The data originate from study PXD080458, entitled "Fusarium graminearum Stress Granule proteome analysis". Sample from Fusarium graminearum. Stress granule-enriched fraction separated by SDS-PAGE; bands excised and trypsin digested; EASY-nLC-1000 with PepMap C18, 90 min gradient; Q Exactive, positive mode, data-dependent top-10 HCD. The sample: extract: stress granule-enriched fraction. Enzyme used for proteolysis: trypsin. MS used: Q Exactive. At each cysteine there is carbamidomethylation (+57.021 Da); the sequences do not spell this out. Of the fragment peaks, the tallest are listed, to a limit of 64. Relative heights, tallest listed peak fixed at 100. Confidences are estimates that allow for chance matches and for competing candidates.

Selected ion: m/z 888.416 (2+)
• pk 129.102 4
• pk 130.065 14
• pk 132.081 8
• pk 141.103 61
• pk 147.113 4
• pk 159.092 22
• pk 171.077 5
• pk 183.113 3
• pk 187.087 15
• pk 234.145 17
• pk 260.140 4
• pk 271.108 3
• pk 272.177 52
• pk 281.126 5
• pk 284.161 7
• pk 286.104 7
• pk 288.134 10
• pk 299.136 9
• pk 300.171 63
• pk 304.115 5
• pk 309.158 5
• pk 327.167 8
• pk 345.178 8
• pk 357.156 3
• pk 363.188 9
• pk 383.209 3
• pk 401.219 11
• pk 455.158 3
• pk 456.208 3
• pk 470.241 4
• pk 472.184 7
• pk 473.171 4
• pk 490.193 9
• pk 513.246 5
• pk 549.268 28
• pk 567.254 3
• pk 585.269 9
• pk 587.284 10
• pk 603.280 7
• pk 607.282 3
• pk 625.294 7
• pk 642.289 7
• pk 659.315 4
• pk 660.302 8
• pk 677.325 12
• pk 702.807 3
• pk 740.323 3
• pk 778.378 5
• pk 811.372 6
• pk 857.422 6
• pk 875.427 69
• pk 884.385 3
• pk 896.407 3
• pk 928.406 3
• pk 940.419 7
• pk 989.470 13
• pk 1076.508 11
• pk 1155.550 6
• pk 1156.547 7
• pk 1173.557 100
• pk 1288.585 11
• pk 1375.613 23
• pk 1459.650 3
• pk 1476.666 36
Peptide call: IWTSDPSNPTQWESK
ID confidence: very strong
PTMs: none | Elemental formula: C79H114N20O27 | Calculated monoisotopic mass: 1774.8162 Da | Bond coverage: 13 of 14 | Residues the ladder does not order: I1-W2
Interpreted peaks:
• pk 129.102 4 y1-H2O
• pk 130.065 14 unknown
• pk 132.081 8 unknown
• pk 141.103 61 unknown
• pk 147.113 4 y1
• pk 159.092 22 immonium W
• pk 171.077 5 unknown
• pk 183.113 3 unknown
• pk 187.087 15 unknown
• pk 234.145 17 y2
• pk 260.140 4 int(WT-CO)
• pk 271.108 3 unknown
• pk 272.177 52 a2
• pk 281.126 5 int(PSN-H2O)
• pk 284.161 7 unknown
• pk 286.104 7 int(TSD-H2O)
• pk 288.134 10 int(WT)
• pk 299.136 9 int(PSN)
• pk 300.171 63 b2
• pk 304.115 5 int(TSD)
• pk 309.158 5 int(PTQ-H2O)
• pk 327.167 8 int(PTQ)
• pk 345.178 8 y3-H2O
• pk 357.156 3 unknown
• pk 363.188 9 y3
• pk 383.209 3 b3-H2O
• pk 401.219 11 b3
• pk 455.158 3 unknown
• pk 456.208 3 unknown
• pk 470.241 4 b4-H2O
• pk 472.184 7 unknown
• pk 473.171 4 unknown
• pk 490.193 9 int(WTSD)
• pk 513.246 5 int(PTQW)
• pk 549.268 28 y4
• pk 567.254 3 unknown
• pk 585.269 9 b5-H2O
• pk 587.284 10 y10 2+
• pk 603.280 7 b5
• pk 607.282 3 unknown
• pk 625.294 7 int(PSNPTQ)
• pk 642.289 7 int(PTQWE)
• pk 659.315 4 y5-H2O
• pk 660.302 8 y5-NH3
• pk 677.325 12 y5
• pk 702.807 3 unknown
• pk 740.323 3 unknown
• pk 778.378 5 y6
• pk 811.372 6 unknown
• pk 857.422 6 y7-H2O
• pk 875.427 69 y7
• pk 884.385 3 b8-NH3
• pk 896.407 3 unknown
• pk 928.406 3 unknown
• pk 940.419 7 unknown
• pk 989.470 13 y8
• pk 1076.508 11 y9
• pk 1155.550 6 y10-H2O
• pk 1156.547 7 y10-H2O isotope
• pk 1173.557 100 y10
• pk 1288.585 11 y11
• pk 1375.613 23 y12
• pk 1459.650 3 y13-NH3
• pk 1476.666 36 y13